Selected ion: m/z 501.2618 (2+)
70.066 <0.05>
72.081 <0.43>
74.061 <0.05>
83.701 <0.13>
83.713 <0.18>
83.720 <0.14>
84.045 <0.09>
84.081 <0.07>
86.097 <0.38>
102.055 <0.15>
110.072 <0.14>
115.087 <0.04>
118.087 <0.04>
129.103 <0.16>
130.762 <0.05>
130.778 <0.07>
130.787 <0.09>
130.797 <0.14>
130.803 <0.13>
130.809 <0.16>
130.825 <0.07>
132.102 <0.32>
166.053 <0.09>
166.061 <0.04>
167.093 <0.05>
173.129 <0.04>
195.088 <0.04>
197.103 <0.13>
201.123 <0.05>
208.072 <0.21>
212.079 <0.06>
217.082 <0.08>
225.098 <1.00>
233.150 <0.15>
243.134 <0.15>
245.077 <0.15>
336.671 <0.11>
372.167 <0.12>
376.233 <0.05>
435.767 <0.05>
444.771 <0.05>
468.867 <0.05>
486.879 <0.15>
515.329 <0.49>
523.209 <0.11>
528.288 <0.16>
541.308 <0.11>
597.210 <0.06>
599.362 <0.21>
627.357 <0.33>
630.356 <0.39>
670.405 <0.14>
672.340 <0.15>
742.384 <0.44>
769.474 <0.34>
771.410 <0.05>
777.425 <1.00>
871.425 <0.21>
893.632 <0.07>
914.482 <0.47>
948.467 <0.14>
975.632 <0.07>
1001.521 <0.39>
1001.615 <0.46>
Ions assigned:
- 132.10: y1
- 515.33: y5
- 630.36: y6
- 777.43: y7
- 914.48: y8
- 225.10: b2
- 372.17: b3
- 197.10: a2
- 1001.52: p
- 72.08: imm V
- 86.10: imm L/I
- 110.07: imm H
Sequence: SHFDGVRAL
Estimated confidence: very high
Elemental formula: C44H68N14O13; Monoisotopic mass: 1000.5090 Da; Source protein: Striatin-3 (STRN3, Q13033); Position in protein: 478-486; Organism: Homo sapiens; Neutral mass: 1000.509 Da

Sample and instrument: Derived from Homo sapiens. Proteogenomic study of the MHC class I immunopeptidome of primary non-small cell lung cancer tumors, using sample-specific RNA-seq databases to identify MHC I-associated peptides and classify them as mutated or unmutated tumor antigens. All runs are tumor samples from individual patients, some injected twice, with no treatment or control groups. Sample details: material: lung tumor tissue; clinical group: non-small cell lung carcinoma; extract: MHC class I immunoprecipitation (W6/32), eluted peptides. The analysis was done without digesting the sample with a protease. Data were collected on orbitrap.